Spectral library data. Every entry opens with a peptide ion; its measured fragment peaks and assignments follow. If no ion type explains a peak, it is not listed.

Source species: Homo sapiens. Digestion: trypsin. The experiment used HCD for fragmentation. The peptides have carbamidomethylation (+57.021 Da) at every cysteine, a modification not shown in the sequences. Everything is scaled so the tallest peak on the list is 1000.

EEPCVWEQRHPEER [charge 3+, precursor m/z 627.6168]
[
101.071 = 39 Q immonium,
102.055 = 44 a1,
110.072 = 184 H immonium,
175.119 = 63 y1,
230.096 = 19 PC-CO internal,
231.098 = 158 a2,
235.119 = 29 HP internal,
241.082 = 105 b2-H2O,
258.090 = 57 PC internal,
259.093 = 79 b2,
304.161 = 75 y2,
357.159 = 40 PCV internal,
476.243 = 68 y7++,
530.257 = 36 y4,
540.762 = 48 y8++,
541.588 = 1000 y12+++,
621.612 = 195 precursor-H2O+++,
621.947 = 267 precursor-NH3+++,
633.804 = 215 y9++,
683.337 = 176 y10++,
763.351 = 145 y11++,
803.369 = 19 y12-NH3++,
811.879 = 804 y12++
]
ID confidence: very strong

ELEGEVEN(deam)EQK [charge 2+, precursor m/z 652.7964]
[
129.102 = 161 y1-H2O,
130.086 = 137 y1-NH3,
147.113 = 103 y1,
159.077 = 54 EG-CO internal,
169.061 = 72 EG-H2O internal,
187.071 = 218 EG internal,
215.139 = 1000 a2,
225.123 = 191 b2-H2O,
229.119 = 79 EV internal,
243.134 = 137 b2,
257.161 = 59 y2-H2O,
258.145 = 127 y2-NH3,
275.171 = 119 y2,
298.103 = 140 EGE-H2O internal,
316.114 = 142 EGE internal,
354.167 = 97 b3-H2O,
386.203 = 108 y3-H2O,
501.231 = 71 y4-H2O,
519.240 = 144 y4,
630.275 = 90 y5-H2O,
648.282 = 158 y5,
747.350 = 260 y6,
933.414 = 350 y8,
1044.449 = 95 y9-H2O,
1062.460 = 170 y9
]
ID confidence: very strong

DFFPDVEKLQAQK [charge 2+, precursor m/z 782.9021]
[
120.081 = 408 F immonium,
129.102 = 67 y1-H2O,
130.086 = 42 y1-NH3,
147.113 = 88 y1,
213.087 = 116 PD internal,
235.108 = 423 a2,
258.144 = 37 y2-NH3,
263.103 = 609 b2,
275.171 = 33 y2,
312.154 = 62 PDV internal,
346.209 = 95 y3,
360.155 = 29 FPD internal,
410.171 = 75 b3,
441.196 = 71 PDVE internal,
457.241 = 33 y4-NH3,
472.281 = 32 y8++,
474.267 = 85 y4,
529.796 = 40 y9++,
569.291 = 57 PDVEK internal,
569.812 = 63 y10-NH3++,
578.322 = 1000 y10++,
587.351 = 105 y5,
651.856 = 319 y11++,
682.379 = 51 PDVEKL internal,
715.444 = 91 y6,
725.389 = 31 y12++,
774.392 = 45 precursor-NH3++,
844.490 = 122 y7,
943.558 = 123 y8,
961.427 = 83 b8-NH3,
1058.584 = 139 y9,
1137.635 = 28 y10-H2O,
1138.617 = 57 y10-NH3,
1155.636 = 809 y10,
1302.714 = 26 y11,
1303.707 = 28 y11 M+1
]
ID confidence: very strong

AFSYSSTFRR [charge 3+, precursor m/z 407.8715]
[
112.087 = 25 R-NH3 immonium,
120.081 = 669 F immonium,
136.076 = 72 Y immonium,
175.119 = 130 y1,
191.118 = 367 a2,
207.113 = 12 FS-CO internal,
219.113 = 73 b2,
223.108 = 177 SY-CO internal,
235.108 = 10 FS internal,
251.103 = 49 SY internal,
377.205 = 60 y6++,
449.729 = 12 y7-H2O++,
458.736 = 123 y7++,
461.263 = 12 y3-NH3,
493.246 = 88 y8-H2O++,
502.252 = 1000 y8++,
562.310 = 22 y4-NH3,
566.781 = 93 y9-H2O++,
575.786 = 136 y9++,
649.347 = 34 y5-NH3,
666.367 = 13 y5,
736.376 = 94 y6-NH3,
753.401 = 26 y6
]
ID confidence: very strong

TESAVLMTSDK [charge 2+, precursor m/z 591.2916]
[
129.102 = 113 y1-H2O,
130.086 = 62 y1-NH3,
147.113 = 118 y1,
159.077 = 103 SA internal,
203.103 = 997 a2,
231.098 = 741 b2,
258.145 = 125 SAV internal,
262.141 = 62 y2,
300.120 = 105 b3-H2O,
318.130 = 79 b3,
349.172 = 264 y3,
371.157 = 220 b4-H2O,
450.220 = 271 y4,
581.258 = 373 y5,
694.347 = 614 y6,
793.415 = 332 y7,
864.454 = 129 y8,
951.483 = 1000 y9
]
ID confidence: very strong